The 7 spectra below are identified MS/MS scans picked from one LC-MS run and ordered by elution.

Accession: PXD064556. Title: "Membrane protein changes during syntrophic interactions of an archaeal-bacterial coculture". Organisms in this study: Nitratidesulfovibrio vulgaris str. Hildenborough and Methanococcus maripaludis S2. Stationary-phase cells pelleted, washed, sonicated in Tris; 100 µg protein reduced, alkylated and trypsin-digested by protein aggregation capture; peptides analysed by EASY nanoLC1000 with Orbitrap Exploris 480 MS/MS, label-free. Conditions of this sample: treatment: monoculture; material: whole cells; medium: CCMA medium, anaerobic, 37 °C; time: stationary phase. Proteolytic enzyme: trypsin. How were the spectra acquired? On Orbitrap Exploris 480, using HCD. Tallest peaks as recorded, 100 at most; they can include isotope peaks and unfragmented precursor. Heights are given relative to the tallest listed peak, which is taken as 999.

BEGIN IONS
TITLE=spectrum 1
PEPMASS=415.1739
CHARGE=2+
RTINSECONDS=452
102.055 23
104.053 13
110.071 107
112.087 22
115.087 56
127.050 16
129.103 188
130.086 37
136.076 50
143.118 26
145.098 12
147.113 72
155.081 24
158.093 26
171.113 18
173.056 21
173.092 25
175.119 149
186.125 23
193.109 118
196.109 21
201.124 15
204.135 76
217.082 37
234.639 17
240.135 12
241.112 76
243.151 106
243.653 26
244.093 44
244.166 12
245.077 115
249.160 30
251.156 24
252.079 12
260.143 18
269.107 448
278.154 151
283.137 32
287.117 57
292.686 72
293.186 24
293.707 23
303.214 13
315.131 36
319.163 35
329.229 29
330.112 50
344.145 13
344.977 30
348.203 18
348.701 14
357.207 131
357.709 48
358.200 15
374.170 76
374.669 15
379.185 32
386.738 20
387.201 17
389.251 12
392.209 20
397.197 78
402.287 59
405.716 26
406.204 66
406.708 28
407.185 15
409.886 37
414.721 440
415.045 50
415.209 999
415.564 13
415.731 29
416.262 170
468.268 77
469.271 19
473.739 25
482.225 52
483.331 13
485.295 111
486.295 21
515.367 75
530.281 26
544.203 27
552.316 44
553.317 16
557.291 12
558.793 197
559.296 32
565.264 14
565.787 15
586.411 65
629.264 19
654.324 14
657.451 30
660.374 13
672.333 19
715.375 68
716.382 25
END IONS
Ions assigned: 147.113 = y1, 204.135 = y2, 319.163 = y3, 482.225 = y4, 629.264 = y5, 315.131 = y5^2+, 129.103 = y1-18, 130.086 = y1-17, 186.125 = y2-18, 565.264 = y5-64, 283.137 = y5-64^2+, 330.112 = b3-18, 102.055 = a1, 173.092 = a2, 104.053 = immonium M, 136.076 = immonium Y
What it could be:
1. EAM(+15.99)YDGK (0.90)
PTMs: oxidation on M3
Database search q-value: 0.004
Protein match: DNA-directed RNA polymerase subunit beta (rpoB1, Q6LXI9)
Location: 454-460

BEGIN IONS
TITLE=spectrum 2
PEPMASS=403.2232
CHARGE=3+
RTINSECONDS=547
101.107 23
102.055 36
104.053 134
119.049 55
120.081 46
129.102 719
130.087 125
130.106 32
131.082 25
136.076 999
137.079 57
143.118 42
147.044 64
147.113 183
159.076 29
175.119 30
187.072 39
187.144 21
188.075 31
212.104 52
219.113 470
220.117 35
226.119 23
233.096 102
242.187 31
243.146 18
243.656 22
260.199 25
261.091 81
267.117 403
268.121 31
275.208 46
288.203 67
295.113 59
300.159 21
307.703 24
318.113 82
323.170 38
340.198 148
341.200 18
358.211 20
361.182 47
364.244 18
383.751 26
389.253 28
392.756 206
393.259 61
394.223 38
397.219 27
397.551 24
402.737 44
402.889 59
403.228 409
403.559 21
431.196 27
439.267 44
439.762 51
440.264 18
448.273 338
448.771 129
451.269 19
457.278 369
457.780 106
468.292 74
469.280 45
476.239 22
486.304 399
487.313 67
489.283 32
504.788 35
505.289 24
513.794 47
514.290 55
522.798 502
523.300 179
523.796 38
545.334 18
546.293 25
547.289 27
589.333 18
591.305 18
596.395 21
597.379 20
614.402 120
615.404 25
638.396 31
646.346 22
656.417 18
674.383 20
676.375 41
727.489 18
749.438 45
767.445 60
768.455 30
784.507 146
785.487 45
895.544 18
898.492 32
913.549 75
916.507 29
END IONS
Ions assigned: 147.113 = y1, 275.208 = y2, 389.253 = y3, 486.304 = y4, 243.656 = y4^2+, 614.402 = y5, 307.703 = y5^2+, 727.489 = y6, 364.244 = y6^2+, 784.507 = y7, 392.756 = y7^2+, 913.549 = y8, 457.278 = y8^2+, 522.798 = y9^2+, 295.113 = b2, 129.102 = y1-18, 130.087 = y1-17, 468.292 = y4-18, 469.280 = y4-17, 895.544 = y8-18, 448.273 = y8-18^2+, 513.794 = y9-18^2+, 514.290 = y9-17^2+, 267.117 = a2, 397.219 = p-18^3+, 159.076 = internal-EG-28, 187.072 = internal-EG, 212.104 = internal-PN, 233.096 = internal-ME-28, 242.187 = internal-LK, 243.146 = internal-NK, 261.091 = internal-ME, 300.159 = internal-EGL, 318.113 = internal-MEG, 340.198 = internal-KPN, 431.196 = internal-MEGL, 101.107 = immonium K, 102.055 = immonium E, 104.053 = immonium M, 136.076 = immonium Y, 130.106 = y1-18 13C, 137.079 = immonium Y 13C, 268.121 = a2 13C, 341.200 = internal-KPN 13C, 393.259 = y7^2+ 13C, 397.551 = p-18^3+ 13C, 448.771 = y8-18^2+ 13C, 457.780 = y8^2+ 13C, 523.300 = y9^2+ 13C, 615.404 = y5 13C
What it could be:
1. YMEGLKPNKK (0.99)
PTMs: none
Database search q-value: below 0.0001
Protein match: Flavodoxin:Beta-lactamase-like (MMP1162, Q6LY31)
Location: 319-328

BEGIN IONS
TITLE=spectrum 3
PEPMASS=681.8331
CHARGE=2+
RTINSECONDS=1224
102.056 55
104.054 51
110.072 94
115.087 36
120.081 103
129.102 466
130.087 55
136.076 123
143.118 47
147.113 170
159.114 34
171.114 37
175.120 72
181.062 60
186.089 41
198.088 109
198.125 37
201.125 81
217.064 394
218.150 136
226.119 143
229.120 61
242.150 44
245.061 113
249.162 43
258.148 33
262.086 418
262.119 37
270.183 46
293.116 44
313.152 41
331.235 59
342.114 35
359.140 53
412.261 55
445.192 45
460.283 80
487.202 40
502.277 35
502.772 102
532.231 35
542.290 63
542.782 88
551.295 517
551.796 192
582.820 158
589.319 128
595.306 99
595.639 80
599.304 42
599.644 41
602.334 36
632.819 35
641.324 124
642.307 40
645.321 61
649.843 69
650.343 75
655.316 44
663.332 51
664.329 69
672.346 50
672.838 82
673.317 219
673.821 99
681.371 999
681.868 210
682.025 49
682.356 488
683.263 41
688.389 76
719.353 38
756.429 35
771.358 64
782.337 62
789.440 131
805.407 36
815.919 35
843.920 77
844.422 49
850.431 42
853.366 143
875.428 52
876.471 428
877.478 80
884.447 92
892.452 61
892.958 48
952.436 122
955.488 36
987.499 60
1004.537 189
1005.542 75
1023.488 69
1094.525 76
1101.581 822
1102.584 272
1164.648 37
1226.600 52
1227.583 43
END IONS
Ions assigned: 147.113 = y1, 218.150 = y2, 331.235 = y3, 460.283 = y4, 589.319 = y5, 688.389 = y6, 789.440 = y7, 876.471 = y8, 1004.537 = y9, 502.772 = y9^2+, 1101.581 = y10, 551.295 = y10^2+, 262.086 = b2, 359.140 = b3, 487.202 = b4, 129.102 = y1-18, 130.087 = y1-17, 201.125 = y2-17, 987.499 = y9-17, 542.290 = y10-18^2+, 542.782 = y10-17^2+, 198.088 = b2-64, 245.061 = b2-17, 342.114 = b3-17, 673.317 = p-17^2+, 198.125 = internal-PQ-28, 226.119 = internal-PQ, 229.120 = internal-VE, 313.152 = internal-PQS, 642.307 = internal-PQSTVE, 102.056 = immonium E, 104.054 = immonium M, 551.796 = y10^2+ 13C, 673.821 = p-17^2+ 13C, 877.478 = y8 13C, 1005.542 = y9 13C, 1102.584 = y10 13C
What it could be:
1. M(+15.99)NPQSTVEEIAK (0.99)
PTMs: oxidation on M1
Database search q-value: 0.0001
Protein match: Conserved hypothetical archaeal protein (MMP0629, Q6LZJ8)
Location: 34-45

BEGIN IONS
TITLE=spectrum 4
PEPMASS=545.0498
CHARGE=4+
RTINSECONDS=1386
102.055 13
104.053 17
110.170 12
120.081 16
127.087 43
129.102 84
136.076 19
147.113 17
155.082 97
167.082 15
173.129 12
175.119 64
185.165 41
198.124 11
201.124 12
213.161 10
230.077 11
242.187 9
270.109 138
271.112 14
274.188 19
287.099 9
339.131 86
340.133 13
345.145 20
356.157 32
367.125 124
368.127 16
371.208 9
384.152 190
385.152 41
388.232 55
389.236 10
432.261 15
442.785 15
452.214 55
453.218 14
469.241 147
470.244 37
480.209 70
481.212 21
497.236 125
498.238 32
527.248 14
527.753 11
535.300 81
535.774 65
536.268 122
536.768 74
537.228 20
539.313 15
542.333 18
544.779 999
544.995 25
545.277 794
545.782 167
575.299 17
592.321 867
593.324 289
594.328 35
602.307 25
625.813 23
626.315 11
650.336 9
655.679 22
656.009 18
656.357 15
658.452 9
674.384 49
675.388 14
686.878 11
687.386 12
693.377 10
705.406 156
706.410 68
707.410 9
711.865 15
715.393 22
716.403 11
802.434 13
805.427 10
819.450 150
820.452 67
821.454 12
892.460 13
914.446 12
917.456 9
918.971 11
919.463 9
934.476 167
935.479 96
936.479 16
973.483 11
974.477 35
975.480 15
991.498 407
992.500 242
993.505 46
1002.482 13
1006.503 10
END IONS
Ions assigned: 147.113 = y1, 432.261 = y3, 674.384 = y5, 805.427 = y6, 892.460 = y7, 1006.503 = y8, 625.813 = y10^2+, 918.971 = y15^2+, 655.679 = y16^3+, 693.377 = y17^3+, 213.161 = b2, 686.878 = b12^2+, 129.102 = y1-18, 185.165 = a2, 102.055 = immonium E, 104.053 = immonium M, 120.081 = immonium F, 626.315 = y10^2+ 13C, 656.009 = y16^3+ 13C, 675.388 = y5 13C, 687.386 = b12^2+ 13C
What it could be:
1. VLKLEKESPFNSMEIERK (0.90)
PTMs: none
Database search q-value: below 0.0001
Protein match: tRNA (guanine(10)-N(2))-dimethyltransferase (MMP0149, Q6M0W9)
Location: 110-127

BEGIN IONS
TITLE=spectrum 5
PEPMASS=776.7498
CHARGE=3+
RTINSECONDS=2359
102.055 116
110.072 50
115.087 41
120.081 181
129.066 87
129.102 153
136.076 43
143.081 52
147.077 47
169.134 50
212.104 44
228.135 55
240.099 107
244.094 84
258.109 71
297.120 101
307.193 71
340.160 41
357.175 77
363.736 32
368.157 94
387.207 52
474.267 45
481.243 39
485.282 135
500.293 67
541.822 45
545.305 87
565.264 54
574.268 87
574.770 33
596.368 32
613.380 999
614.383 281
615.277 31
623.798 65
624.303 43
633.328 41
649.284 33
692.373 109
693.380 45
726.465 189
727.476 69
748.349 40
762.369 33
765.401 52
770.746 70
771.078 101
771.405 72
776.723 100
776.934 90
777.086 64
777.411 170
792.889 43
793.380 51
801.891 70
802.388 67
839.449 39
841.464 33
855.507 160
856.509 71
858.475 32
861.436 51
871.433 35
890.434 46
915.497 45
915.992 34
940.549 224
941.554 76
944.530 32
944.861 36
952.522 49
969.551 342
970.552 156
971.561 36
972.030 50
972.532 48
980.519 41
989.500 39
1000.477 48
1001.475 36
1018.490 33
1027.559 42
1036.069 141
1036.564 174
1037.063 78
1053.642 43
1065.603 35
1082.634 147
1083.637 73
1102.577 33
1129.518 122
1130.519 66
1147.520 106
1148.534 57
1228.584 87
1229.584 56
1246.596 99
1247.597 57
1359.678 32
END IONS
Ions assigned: 613.380 = y5, 307.193 = y5^2+, 726.465 = y6, 363.736 = y6^2+, 855.507 = y7, 969.551 = y8, 485.282 = y8^2+, 1082.634 = y9, 541.822 = y9^2+, 915.497 = y15^2+, 972.030 = y16^2+, 1036.069 = y18^2+, 258.109 = b2, 1018.490 = b9, 1147.520 = b10, 574.268 = b10^2+, 1246.596 = b11, 623.798 = b11^2+, 1359.678 = b12, 801.891 = b14^2+, 129.102 = y1-18, 952.522 = y8-17, 1065.603 = y9-17, 1027.559 = y18-17^2+, 240.099 = b2-18, 297.120 = b3-18, 368.157 = b4-18, 481.243 = b5-18, 871.433 = b8-18, 1000.477 = b9-18, 1129.518 = b10-18, 565.264 = b10-18^2+, 1228.584 = b11-18, 792.889 = b14-18^2+, 793.380 = b14-17^2+, 102.055 = a1, 770.746 = p-18^3+, 129.066 = internal-GA, 212.104 = internal-PN, 228.135 = internal-LN, 244.094 = internal-NE, 120.081 = immonium F, 574.770 = b10^2+ 13C, 614.383 = y5 13C, 624.303 = b11^2+ 13C, 771.078 = p-18^3+ 13C, 802.388 = b14^2+ 13C, 856.509 = y7 13C, 915.992 = y15^2+ 13C, 970.552 = y8 13C, 971.561 = y8 13C2, 972.532 = y16^2+ 13C, 1001.475 = b9-18 13C, 1036.564 = y18^2+ 13C, 1037.063 = y18^2+ 13C2, 1083.637 = y9 13C, 1130.519 = b10-18 13C, 1229.584 = b11-18 13C, 1247.597 = b11 13C
What it could be:
1. EQGALDKFEEVLNEIPNVRK (0.99)
PTMs: none
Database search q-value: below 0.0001
Protein match: Pyruvate carboxylase subunit B (pycB, Q6M0D1)
Location: 309-328

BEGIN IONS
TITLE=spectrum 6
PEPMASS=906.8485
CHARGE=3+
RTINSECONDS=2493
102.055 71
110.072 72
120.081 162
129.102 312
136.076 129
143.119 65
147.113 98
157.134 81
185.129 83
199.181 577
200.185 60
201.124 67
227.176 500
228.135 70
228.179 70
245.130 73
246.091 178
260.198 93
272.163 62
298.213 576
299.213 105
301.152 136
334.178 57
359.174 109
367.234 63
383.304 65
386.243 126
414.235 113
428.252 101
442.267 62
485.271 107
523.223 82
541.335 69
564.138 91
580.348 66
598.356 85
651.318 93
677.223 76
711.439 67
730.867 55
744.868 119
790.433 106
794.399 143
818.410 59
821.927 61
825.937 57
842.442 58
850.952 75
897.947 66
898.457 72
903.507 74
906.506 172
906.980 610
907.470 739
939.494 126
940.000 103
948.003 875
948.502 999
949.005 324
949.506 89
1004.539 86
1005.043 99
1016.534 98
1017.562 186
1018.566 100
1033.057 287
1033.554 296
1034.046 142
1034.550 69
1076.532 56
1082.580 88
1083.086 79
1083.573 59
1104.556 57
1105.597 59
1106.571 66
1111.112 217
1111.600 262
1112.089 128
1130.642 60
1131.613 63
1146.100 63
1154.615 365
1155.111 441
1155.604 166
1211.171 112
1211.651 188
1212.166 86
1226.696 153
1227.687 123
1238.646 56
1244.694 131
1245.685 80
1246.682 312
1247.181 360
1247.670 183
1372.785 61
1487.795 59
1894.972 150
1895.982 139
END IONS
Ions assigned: 147.113 = y1, 260.198 = y2, 790.433 = y7, 903.507 = y8, 1017.562 = y9, 1130.642 = y10, 1244.694 = y11, 1372.785 = y12, 1487.795 = y13, 825.937 = y14^2+, 1894.972 = y16, 948.003 = y16^2+, 1004.539 = y17^2+, 1033.057 = y18^2+, 1082.580 = y19^2+, 1111.112 = y20^2+, 1154.615 = y21^2+, 1211.171 = y22^2+, 1246.682 = y23^2+, 227.176 = b2, 298.213 = b3, 711.439 = b8, 129.102 = y1-18, 1226.696 = y11-18, 939.494 = y16-17^2+, 1146.100 = y21-17^2+, 199.181 = a2, 157.134 = internal-IA-28, 185.129 = internal-IA, 201.124 = internal-LS, 228.135 = internal-NL, 245.130 = internal-PF, 272.163 = internal-ALS, 301.152 = internal-SGVG, 367.234 = internal-VGIP, 523.223 = internal-PFYD, 651.318 = internal-PFYDK, 102.055 = immonium E, 120.081 = immonium F, 136.076 = immonium Y, 200.185 = a2 13C, 228.179 = b2 13C, 299.213 = b3 13C, 940.000 = y16-17^2+ 13C, 948.502 = y16^2+ 13C, 949.005 = y16^2+ 13C2, 949.506 = y16^2+ 13C3, 1005.043 = y17^2+ 13C, 1018.566 = y9 13C, 1033.554 = y18^2+ 13C, 1083.086 = y19^2+ 13C, 1155.111 = y21^2+ 13C, 1155.604 = y21^2+ 13C2, 1247.181 = y23^2+ 13C, 1895.982 = y16 13C
What it could be:
1. LIALSGVGIPFYDKNLNLNSSEIIK (0.99)
PTMs: none
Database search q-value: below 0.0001
Protein match: MnmC-like methyltransferase domain-containing protein (MMP0703, Q6LZC6)
Location: 260-284

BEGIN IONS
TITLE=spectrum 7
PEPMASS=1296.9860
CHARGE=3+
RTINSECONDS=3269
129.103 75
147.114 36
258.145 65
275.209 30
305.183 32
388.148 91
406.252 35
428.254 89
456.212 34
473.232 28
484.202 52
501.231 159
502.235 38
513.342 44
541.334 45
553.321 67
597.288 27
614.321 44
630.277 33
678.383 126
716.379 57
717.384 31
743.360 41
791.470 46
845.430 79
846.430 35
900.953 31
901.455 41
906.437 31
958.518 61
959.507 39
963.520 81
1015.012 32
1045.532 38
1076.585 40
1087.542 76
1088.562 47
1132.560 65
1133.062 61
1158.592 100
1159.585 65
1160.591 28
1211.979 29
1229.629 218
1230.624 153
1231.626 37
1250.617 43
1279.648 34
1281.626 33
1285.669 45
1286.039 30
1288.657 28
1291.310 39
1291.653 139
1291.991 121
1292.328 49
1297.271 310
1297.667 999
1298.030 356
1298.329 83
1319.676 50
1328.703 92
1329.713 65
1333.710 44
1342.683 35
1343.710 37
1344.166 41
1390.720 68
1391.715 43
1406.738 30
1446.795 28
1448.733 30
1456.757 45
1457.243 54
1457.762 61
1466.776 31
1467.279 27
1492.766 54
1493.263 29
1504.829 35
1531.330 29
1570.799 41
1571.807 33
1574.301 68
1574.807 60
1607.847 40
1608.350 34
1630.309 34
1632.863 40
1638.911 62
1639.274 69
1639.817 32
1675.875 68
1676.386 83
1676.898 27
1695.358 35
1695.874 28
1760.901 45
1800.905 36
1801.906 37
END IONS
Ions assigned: 147.114 = y1, 275.209 = y2, 406.252 = y3, 553.321 = y4, 716.379 = y5, 845.430 = y6, 958.518 = y7, 1087.542 = y8, 1158.592 = y9, 1229.629 = y10, 1328.703 = y11, 1456.757 = y12, 1570.799 = y13, 1800.905 = y15, 900.953 = y15^2+, 501.231 = b5, 614.321 = b6, 743.360 = b7, 906.437 = b8, 1319.676 = b12, 1390.720 = b13, 1632.863 = b15, 129.103 = y1-18, 484.202 = b5-17, 597.288 = b6-17, 1291.310 = p-17^3+, 388.148 = internal-SDNA, 502.235 = b5 13C, 717.384 = y5 13C, 846.430 = y6 13C, 901.455 = y15^2+ 13C, 1159.585 = y9 13C, 1160.591 = y9 13C2, 1230.624 = y10 13C, 1231.626 = y10 13C2, 1291.653 = p-17^3+ 13C, 1291.991 = p-17^3+ 13C2, 1292.328 = p-17^3+ 13C3, 1329.713 = y11 13C, 1391.715 = b13 13C, 1457.762 = y12 13C, 1571.807 = y13 13C, 1801.906 = y15 13C
What it could be:
1. ISDNAIEYATKLALENDNLTENQVAAEIEYFMKK (0.99)
PTMs: none
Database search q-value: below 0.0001
Protein match: Metallopeptidase family M24:Xaa-Pro dipeptidase/Xaa-Pro aminopeptidase (MMP1204, Q6LXY9)
Location: 131-164